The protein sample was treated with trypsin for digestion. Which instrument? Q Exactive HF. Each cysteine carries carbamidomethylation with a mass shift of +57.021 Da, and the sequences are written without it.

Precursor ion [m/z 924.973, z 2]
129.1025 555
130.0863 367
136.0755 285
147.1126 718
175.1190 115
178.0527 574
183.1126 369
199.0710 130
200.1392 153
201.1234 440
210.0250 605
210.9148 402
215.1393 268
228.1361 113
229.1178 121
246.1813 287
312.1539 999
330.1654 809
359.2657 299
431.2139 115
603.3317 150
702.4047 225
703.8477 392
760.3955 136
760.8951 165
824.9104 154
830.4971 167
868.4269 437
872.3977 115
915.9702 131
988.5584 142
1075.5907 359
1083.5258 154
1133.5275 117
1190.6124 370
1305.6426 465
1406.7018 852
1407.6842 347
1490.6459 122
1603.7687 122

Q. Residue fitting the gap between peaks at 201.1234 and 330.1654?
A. With a residue mass of 129.0426, glutamate (E) matches the gap of 129.0420.

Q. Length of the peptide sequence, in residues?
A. It has 17 residues.

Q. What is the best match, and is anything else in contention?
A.
1. LSELTDDSSAKVEDLVK (prob. 0.99)

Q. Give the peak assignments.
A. [(129.1025, "y1-H2O"), (130.0863, "y1-NH3"), (147.1126, "y1"), (183.1126, "b2-H2O"), (200.1392, "int AK"), (201.1234, "b2"), (215.1393, "int LT"), (229.1178, "int VE"), (246.1813, "y2"), (312.1539, "b3-H2O"), (330.1654, "b3"), (359.2657, "y3"), (431.2139, "int SELT"), (603.3317, "y5"), (702.4047, "y6"), (703.8477, "y13 2+"), (760.3955, "y14 2+"), (760.8951, "y14 2+ isotope"), (824.9104, "y15 2+"), (830.4971, "y7"), (868.4269, "y16 2+"), (915.9702, "parent-H2O 2+"), (988.5584, "y9"), (1075.5907, "y10"), (1190.6124, "y11"), (1305.6426, "y12"), (1406.7018, "y13"), (1603.7687, "b15")]